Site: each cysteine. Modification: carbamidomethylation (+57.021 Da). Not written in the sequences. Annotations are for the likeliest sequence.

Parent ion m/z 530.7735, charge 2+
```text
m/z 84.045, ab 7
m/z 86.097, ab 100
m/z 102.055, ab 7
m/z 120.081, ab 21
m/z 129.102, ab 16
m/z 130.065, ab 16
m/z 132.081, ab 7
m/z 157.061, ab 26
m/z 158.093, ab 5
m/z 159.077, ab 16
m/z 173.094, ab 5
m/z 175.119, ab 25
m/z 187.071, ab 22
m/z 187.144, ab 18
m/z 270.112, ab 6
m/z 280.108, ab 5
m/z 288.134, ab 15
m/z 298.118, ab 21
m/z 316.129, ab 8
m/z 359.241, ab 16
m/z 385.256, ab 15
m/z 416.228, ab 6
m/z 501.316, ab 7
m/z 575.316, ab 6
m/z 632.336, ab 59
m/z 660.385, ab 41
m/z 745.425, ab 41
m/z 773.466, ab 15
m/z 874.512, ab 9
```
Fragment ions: {"immonium L/I": 86.10, "y6": 632.34, "y7": 745.43, "y1": 175.12, "b2-H2O": 298.12, "y3": 359.24, "internal-GT": 159.08, "a2": 288.13, "b2": 316.13, "immonium E-H2O": 84.05, "a1": 102.06, "y5": 575.32, "y1-NH3": 158.09}
Putative peptide: EWLGTDALR - very strong, 99%
Modified residues: none | Mass error: -2.3 ppm | Matched intensity: 58% | Backbone bonds with an ion: 5 of 8 | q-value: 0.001 | Order not shown by the fragments: E1-W2, T5-D6, A7-L8
Probable co-eluting peptide: GETIQFPLR (2+, m/z 530.79): b2 187.07, y3 385.26, y5 660.39, y6 773.47, y7 874.51

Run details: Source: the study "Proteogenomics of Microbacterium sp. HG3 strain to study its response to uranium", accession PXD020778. The sample analysed here came from Microbacterium sp. Sample details: strain: HG3. The protease used was trypsin. The instrument used was Q Exactive HF.